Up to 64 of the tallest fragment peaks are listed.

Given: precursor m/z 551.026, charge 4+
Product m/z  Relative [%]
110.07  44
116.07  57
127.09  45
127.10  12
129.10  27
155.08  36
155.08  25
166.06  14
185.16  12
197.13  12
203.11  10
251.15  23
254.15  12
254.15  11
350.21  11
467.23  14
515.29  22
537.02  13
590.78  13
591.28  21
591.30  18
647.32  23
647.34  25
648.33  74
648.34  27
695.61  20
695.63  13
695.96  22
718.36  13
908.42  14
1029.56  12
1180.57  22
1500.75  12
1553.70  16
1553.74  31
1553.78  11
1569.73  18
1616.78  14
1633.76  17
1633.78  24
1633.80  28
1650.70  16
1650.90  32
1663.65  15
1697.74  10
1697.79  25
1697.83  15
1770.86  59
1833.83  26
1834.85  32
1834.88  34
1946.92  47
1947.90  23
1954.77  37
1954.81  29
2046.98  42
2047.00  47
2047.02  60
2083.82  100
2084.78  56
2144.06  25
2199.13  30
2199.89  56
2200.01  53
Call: GPVIHQEM[Oxidation]IGGFRDTREKD - 98%
Mods: oxidation on M8
Formula: C93H149N29O31S
Explained intensity: 35%
From protein: Complement C3 (C3, Q2UVX4)
Neutral mass: 2200.075 Da
Stretches of unproven order: E7-M8, G10-D14, T15-E17, K18-D19
Ions assigned: y5 at 648.33, y10 at 1180.57, y10(2+) at 590.78, y11(2+) at 647.34, y13 at 1569.73, y14 at 1697.79, y15 at 1834.85, y16 at 1947.90, y17 at 2047.00, y18 at 2144.06, b2 at 155.08, b3 at 254.15, b8 at 908.42, b14 at 1553.74, b17(3+) at 647.32, y14-64 at 1633.78, y15-64 at 1770.86, a2 at 127.09, VIH internal at 350.21, TREK internal at 515.29, Imm-H at 110.07

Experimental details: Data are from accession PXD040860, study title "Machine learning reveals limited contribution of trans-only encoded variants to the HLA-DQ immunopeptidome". organism=Homo sapiens. The workflow contained no protease digestion step. Acquisition instrument: TripleTOF 5600.